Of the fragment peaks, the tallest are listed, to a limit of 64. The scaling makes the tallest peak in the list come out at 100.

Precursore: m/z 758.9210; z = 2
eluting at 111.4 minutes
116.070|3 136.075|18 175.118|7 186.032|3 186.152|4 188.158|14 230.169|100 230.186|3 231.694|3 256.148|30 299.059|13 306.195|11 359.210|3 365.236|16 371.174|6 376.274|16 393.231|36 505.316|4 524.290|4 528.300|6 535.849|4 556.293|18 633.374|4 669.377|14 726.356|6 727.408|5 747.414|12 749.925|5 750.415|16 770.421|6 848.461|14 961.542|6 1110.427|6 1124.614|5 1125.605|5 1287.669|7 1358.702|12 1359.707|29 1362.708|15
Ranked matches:
  (+229.16)-YYLTNQEK(+229.16) | secure
Modifications: a TMT 6/10/11-plex tag on the N-terminus and a TMT 6/10/11-plex tag on K8; Formula: C64[13C]8H111N13[15N]2O20; Precursor error: -4.2 ppm; Cleavages seen: 7 of 7; Measured neutral mass: 1515.827 Da
Annotated peaks:
  136.075 Imm-Y
  230.169 whole tag
  365.236 a1
  376.274 y1
  393.231 b1
  505.316 y2
  528.300 a2
  556.293 b2
  633.374 y3
  669.377 b3
  747.414 y4
  770.421 b4
  848.461 y5
  961.542 y6
  1124.614 y7

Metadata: Species in the dataset: Mus musculus and Rattus norvegicus. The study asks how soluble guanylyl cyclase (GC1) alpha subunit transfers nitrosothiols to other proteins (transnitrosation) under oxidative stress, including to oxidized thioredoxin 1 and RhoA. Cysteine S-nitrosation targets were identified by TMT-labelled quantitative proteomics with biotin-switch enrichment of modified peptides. enzyme=trypsin. Data were collected on Q Exactive HF.